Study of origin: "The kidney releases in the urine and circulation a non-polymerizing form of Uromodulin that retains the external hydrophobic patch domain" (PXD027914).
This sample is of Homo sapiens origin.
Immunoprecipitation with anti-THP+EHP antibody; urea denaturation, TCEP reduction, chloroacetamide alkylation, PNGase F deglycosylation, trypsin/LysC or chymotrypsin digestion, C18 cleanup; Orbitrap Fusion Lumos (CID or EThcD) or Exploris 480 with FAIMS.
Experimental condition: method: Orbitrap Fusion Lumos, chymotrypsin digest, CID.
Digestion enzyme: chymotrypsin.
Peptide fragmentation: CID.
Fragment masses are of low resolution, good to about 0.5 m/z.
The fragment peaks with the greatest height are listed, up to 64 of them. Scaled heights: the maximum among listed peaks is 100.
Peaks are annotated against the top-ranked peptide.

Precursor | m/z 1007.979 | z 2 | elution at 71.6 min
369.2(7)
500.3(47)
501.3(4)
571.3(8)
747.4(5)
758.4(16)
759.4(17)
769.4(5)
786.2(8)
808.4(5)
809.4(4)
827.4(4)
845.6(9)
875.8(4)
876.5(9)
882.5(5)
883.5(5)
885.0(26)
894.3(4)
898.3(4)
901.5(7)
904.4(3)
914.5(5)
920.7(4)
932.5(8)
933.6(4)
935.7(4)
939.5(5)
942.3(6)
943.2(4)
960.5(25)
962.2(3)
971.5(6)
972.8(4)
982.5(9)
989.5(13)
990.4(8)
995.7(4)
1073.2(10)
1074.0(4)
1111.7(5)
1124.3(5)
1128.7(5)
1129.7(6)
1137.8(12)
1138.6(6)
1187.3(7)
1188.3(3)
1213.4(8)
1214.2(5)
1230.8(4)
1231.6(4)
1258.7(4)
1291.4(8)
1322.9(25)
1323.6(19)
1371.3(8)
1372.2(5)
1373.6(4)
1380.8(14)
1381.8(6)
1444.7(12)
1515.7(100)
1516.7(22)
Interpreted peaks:
500.3 y5
571.3 y6 +A
904.4 y9 +M[Oxidation]DA
769.4 b8
883.5 b9 +N
982.5 b10 +V
1111.7 b11 +E
1258.7 b12 +M[Oxidation]
1373.6 b13 +D
1444.7 b14 +A
1515.7 b15 +A
758.4 b15^2
885.0 b18^2 +PGV
501.3 y5 iso1
1516.7 b15 iso1
Putative IDs:
1. RGQVGGDVNVEM[Oxidation]DAAPGVDL 0.99
Molecular formula: C82H135N25O32S; Bonds covered: 9 of 19; Precursor neutral mass: 2013.943 Da